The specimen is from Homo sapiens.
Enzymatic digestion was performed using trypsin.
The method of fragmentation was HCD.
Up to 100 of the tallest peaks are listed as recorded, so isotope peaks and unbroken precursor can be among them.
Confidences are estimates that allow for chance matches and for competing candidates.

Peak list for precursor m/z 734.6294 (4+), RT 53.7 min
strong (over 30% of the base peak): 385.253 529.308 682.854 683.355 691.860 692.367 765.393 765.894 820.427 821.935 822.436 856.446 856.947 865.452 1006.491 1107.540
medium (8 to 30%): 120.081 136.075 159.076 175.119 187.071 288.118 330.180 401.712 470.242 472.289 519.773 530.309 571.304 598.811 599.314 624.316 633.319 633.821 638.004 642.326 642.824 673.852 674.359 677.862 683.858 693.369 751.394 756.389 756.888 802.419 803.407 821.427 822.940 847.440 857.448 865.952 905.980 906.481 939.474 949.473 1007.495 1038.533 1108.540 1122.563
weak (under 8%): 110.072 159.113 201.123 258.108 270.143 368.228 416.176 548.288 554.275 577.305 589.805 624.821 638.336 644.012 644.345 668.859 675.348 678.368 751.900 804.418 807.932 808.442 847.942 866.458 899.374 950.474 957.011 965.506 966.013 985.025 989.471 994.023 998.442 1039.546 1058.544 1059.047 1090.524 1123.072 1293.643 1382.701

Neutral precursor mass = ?
The calculation (m/z − 1.00728) × 4 returns 2934.488 Da.

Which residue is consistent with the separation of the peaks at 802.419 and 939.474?
Observed difference: 137.055. Matching residue: histidine (H). Residue mass: 137.059.

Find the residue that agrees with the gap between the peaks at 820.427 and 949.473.
Spacing 129.046 -> glutamate (E), residue mass 129.043.

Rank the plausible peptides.
* EAAVRFQHVGTSVFLSVTGEQYGSPIR	98%

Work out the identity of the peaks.
110.072,H immonium
120.081,F immonium
136.075,Y immonium
159.076,internal GT
175.119,y1
187.071,internal GE
201.123,internal LS
258.108,internal EQ
288.118,internal TGE
368.228,y3-NH3
385.253,y3
401.712,b7^2
416.176,internal TGEQ
470.242,b8^2
472.289,y4
519.773,b9^2
529.308,y5
530.309,y5+i
548.288,b10^2
554.275,y10^2
577.305,b16^3
589.805,b11-H2O^2
598.811,b11^2
599.314,b11^2+i
633.319,b12-H2O^2
633.821,b12-H2O^2+i
642.326,b12^2
642.824,b12^2+i
644.012,b18^3
644.345,b18^3+i
674.359,b6
675.348,y6-NH3
682.854,b13-H2O^2
683.355,b13-H2O^2+i
683.858,b13-H2O^2+2i
691.860,b13^2
692.367,y6
693.369,y6+i
756.389,b14-H2O^2
756.888,b14-H2O^2+i
765.393,b14^2
765.894,b14^2+i
802.419,b7
803.407,y7-NH3
820.427,y7
821.427,y7+i
821.935,b15^2
822.436,b15^2+i
822.940,b15^2+2i
856.446,b16-H2O^2
856.947,b16-H2O^2+i
857.448,b16-H2O^2+2i
865.452,b16^2
865.952,b16^2+i
866.458,b16^2+2i
905.980,b17-H2O^2
906.481,b17-H2O^2+i
939.474,b8
949.473,y8
950.474,y8+i
957.011,b18-NH3^2
965.506,b18^2
966.013,b18^2+i
985.025,b19-H2O^2
989.471,y9-NH3
994.023,b19^2
1006.491,y9
1007.495,y9+i
1038.533,b9
1058.544,b20^2
1059.047,b20^2+i
1090.524,y10-NH3
1107.540,y10
1108.540,y10+i
1122.563,b21^2
1123.072,b21^2+i
1293.643,y12
1382.701,b13

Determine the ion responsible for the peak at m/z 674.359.
m/z 674.359 is identified as b6, representing the first 6 residues (EAAVRF), charge 1+.

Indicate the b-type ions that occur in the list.
b6, b7, b8, b9, b10, b11, b12, b13, b14, b15, b16, b18, b19, b20 and b21.

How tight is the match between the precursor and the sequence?
A theoretical m/z of 734.6320 puts the error at -3.5 ppm.